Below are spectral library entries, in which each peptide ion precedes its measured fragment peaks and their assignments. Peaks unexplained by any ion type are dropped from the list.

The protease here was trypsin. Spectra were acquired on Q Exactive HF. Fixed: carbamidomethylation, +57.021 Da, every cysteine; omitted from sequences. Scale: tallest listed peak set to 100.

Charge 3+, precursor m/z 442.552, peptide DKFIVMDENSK
102.055	18	imm(E)
104.053	53	imm(M)
120.081	57	imm(F)
129.102	100	y1-H2O
130.086	24	y1-NH3
147.113	48	y1
226.118	9	b2-H2O
234.145	26	y2
348.190	12	y3
373.185	17	b3-H2O
391.196	21	b3
476.283	7	a4
477.229	19	y4
504.281	35	b4
592.255	44	y5
723.296	26	y6
ID confidence: 0.99

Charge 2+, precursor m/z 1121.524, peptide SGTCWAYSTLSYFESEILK
159.091	68	imm(W)
201.123	41	internal LS
215.138	21	internal TL
228.097	41	b3-H2O
260.196	65	y2
262.085	19	internal TC
277.117	52	internal FE
319.120	57	internal CW-CO
347.116	74	internal CW
373.279	25	y3
378.144	16	a4
388.127	52	b4-H2O
406.139	22	b4
418.151	73	internal CWA
502.316	16	y4
527.212	18	internal SYFE
574.208	17	b5-H2O
589.356	91	y5
645.245	72	b6-H2O
718.399	27	y6
865.456	73	y7
1028.510	65	y8
1115.564	79	y9
1228.632	23	y10
1311.653	18	y11-H2O
1329.685	43	y11
1416.728	100	y12
1579.764	74	y13
1580.773	79	y13 isotope
1650.815	64	y14
ID confidence: 0.99

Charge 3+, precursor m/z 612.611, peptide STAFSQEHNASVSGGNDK
129.102	36	y1-H2O
130.087	19	y1-NH3
147.113	33	y1
161.092	43	a2
171.076	71	b2-H2O
189.087	34	b2
242.113	37	b3-H2O
258.145	15	internal ASV
262.140	15	y2
376.182	8	y3
490.225	20	y5
534.249	10	y11-H2O++
543.257	12	y11++
577.258	47	y6
621.281	19	b12-H2O++
663.295	9	y13-NH3++
676.323	13	y7
706.809	9	y14-NH3++
715.316	19	y14++
763.360	20	y8
788.854	13	y15++
789.350	19	y15++ isotope
824.380	100	y16++
834.397	23	y9
948.437	27	y10
1085.489	16	y11
ID confidence: 0.99

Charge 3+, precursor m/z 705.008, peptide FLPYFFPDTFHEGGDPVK
147.113	44	y1
233.164	77	a2
246.181	14	y2
261.157	22	b2
296.124	7	internal PDT-H2O
314.134	13	internal PDT
343.234	100	y3
408.191	70	internal PYF
419.706	9	y8++
461.205	8	internal FPDT
555.256	13	internal PYFF
572.305	28	y6
598.259	16	internal PDTFH
601.275	9	y11++
640.797	7	y12-H2O++
649.803	72	y12++
683.334	7	y7-H2O
701.345	30	y7
723.337	23	y13++
727.304	17	internal PDTFHE
796.873	7	y14++
838.403	30	y8
985.474	13	y9
1086.519	19	y10
1201.541	13	y11
1298.600	75	y12
1445.676	10	y13
ID confidence: 0.99

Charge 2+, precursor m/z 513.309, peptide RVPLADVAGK
72.081	62	imm(V)
84.081	43	imm(K-NH3)
86.097	100	imm(L/I)
88.040	9	imm(D)
129.102	57	y1-H2O
130.086	36	y1-NH3
147.113	48	y1
186.123	17	y2-H2O
187.107	8	y2-NH3
204.134	55	y2
256.177	8	b2
275.171	27	y3
286.142	9	internal ADV
374.239	13	y4
652.376	86	b6
751.449	19	b7
794.490	13	a8
822.486	14	b8
879.504	9	b9
ID confidence: 0.99